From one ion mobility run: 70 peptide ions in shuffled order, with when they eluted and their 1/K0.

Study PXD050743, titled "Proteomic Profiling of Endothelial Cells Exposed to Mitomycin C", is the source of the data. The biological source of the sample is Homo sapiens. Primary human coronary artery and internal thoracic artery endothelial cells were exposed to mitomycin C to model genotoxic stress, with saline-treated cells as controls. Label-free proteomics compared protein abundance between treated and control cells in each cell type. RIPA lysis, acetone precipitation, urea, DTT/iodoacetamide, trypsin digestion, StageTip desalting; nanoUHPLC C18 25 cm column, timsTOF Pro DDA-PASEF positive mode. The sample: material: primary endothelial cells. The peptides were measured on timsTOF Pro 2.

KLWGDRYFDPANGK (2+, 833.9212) RT 25.5 min; 1/K0 = 1.080
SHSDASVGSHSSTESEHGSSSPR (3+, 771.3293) RT 5.6 min; 1/K0 = 0.997
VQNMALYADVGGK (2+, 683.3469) RT 26.8 min; 1/K0 = 0.998
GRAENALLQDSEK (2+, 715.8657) RT 12.6 min; 1/K0 = 0.999
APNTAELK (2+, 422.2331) RT 8.8 min; 1/K0 = 0.753
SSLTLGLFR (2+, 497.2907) RT 45.5 min; 1/K0 = 0.840
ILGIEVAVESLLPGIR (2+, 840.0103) RT 63.5 min; 1/K0 = 1.086
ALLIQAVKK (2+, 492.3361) RT 20.1 min; 1/K0 = 0.888
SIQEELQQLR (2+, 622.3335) RT 32.5 min; 1/K0 = 0.924
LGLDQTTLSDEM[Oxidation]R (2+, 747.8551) RT 43.5 min; 1/K0 = 1.026
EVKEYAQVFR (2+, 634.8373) RT 19.8 min; 1/K0 = 0.975
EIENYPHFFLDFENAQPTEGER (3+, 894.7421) RT 53.2 min; 1/K0 = 0.980
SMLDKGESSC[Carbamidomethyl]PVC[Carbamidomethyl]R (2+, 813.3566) RT 12.7 min; 1/K0 = 1.061
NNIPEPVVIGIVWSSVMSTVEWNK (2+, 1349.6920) RT 64.2 min; 1/K0 = 1.403
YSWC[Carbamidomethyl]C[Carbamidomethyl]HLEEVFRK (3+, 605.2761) RT 36.0 min; 1/K0 = 0.848
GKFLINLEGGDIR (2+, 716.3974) RT 38.3 min; 1/K0 = 1.004
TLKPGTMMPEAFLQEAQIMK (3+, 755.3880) RT 55.1 min; 1/K0 = 0.965
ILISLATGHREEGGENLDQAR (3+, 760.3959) RT 26.6 min; 1/K0 = 0.961
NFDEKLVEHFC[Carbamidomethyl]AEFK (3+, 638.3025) RT 42.6 min; 1/K0 = 0.903
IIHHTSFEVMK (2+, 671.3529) RT 15.0 min; 1/K0 = 1.002
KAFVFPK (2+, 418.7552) RT 18.8 min; 1/K0 = 0.779
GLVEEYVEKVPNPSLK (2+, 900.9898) RT 38.9 min; 1/K0 = 1.160
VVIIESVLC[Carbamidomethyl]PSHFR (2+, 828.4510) RT 47.4 min; 1/K0 = 1.116
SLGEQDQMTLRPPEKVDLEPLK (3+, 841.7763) RT 39.2 min; 1/K0 = 1.025
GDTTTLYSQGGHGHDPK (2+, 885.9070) RT 8.3 min; 1/K0 = 1.153
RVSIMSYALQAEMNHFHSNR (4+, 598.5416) RT 38.5 min; 1/K0 = 0.867
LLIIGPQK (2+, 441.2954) RT 29.9 min; 1/K0 = 0.786
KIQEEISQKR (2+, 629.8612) RT 7.1 min; 1/K0 = 0.917
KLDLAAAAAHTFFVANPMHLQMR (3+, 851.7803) RT 55.2 min; 1/K0 = 1.126
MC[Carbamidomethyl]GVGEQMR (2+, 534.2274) RT 11.9 min; 1/K0 = 0.855
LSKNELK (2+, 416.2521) RT 6.6 min; 1/K0 = 0.804
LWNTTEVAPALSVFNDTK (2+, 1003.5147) RT 55.7 min; 1/K0 = 1.188
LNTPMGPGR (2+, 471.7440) RT 14.0 min; 1/K0 = 0.771
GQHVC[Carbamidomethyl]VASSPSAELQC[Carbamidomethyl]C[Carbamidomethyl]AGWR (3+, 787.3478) RT 27.0 min; 1/K0 = 0.926
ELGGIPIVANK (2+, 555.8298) RT 33.6 min; 1/K0 = 0.881
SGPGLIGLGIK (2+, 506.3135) RT 39.1 min; 1/K0 = 0.849
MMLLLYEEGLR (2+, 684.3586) RT 53.5 min; 1/K0 = 0.991
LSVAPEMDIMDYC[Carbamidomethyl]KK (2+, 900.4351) RT 40.4 min; 1/K0 = 1.173
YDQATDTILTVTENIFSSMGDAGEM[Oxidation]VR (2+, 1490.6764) RT 63.7 min; 1/K0 = 1.453
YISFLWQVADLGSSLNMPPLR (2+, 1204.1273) RT 63.6 min; 1/K0 = 1.297
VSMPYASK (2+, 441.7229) RT 15.0 min; 1/K0 = 0.773
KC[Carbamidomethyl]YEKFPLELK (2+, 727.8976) RT 25.6 min; 1/K0 = 1.048
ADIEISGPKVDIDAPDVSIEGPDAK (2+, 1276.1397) RT 45.1 min; 1/K0 = 1.309
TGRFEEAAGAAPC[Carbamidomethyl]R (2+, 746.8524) RT 11.0 min; 1/K0 = 1.002
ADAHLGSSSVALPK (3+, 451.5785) RT 19.5 min; 1/K0 = 0.736
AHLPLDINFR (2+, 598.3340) RT 39.3 min; 1/K0 = 0.936
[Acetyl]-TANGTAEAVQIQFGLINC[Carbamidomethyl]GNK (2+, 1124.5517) RT 53.3 min; 1/K0 = 1.322
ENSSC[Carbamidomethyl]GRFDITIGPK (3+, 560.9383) RT 26.9 min; 1/K0 = 0.792
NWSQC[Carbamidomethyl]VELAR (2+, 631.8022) RT 25.5 min; 1/K0 = 0.975
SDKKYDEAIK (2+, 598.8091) RT 6.9 min; 1/K0 = 0.931
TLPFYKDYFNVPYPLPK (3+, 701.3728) RT 55.6 min; 1/K0 = 0.954
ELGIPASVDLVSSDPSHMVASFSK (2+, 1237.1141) RT 54.8 min; 1/K0 = 1.394
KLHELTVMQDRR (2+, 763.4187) RT 11.8 min; 1/K0 = 1.043
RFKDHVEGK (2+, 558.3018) RT 5.4 min; 1/K0 = 0.901
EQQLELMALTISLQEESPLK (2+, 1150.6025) RT 61.4 min; 1/K0 = 1.404
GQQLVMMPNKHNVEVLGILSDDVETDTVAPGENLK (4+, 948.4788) RT 53.5 min; 1/K0 = 1.122
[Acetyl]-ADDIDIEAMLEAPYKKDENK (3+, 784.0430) RT 53.3 min; 1/K0 = 0.968
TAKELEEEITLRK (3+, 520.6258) RT 20.6 min; 1/K0 = 0.790
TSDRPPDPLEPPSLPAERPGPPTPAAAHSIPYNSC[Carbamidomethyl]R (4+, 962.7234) RT 36.1 min; 1/K0 = 1.071
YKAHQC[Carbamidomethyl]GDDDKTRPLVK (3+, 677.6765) RT 6.7 min; 1/K0 = 0.914
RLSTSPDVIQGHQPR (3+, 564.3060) RT 13.2 min; 1/K0 = 0.861
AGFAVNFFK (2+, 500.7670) RT 46.6 min; 1/K0 = 0.821
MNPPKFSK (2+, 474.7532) RT 12.1 min; 1/K0 = 0.802
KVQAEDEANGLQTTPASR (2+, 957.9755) RT 12.0 min; 1/K0 = 1.131
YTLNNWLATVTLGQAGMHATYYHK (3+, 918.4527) RT 55.0 min; 1/K0 = 1.146
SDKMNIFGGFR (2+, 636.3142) RT 34.7 min; 1/K0 = 0.938
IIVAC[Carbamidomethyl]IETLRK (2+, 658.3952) RT 29.7 min; 1/K0 = 0.990
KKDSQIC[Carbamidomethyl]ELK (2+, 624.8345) RT 7.7 min; 1/K0 = 0.943
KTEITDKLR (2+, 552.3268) RT 9.3 min; 1/K0 = 0.901
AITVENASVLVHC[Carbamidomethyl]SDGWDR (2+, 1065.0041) RT 38.2 min; 1/K0 = 1.236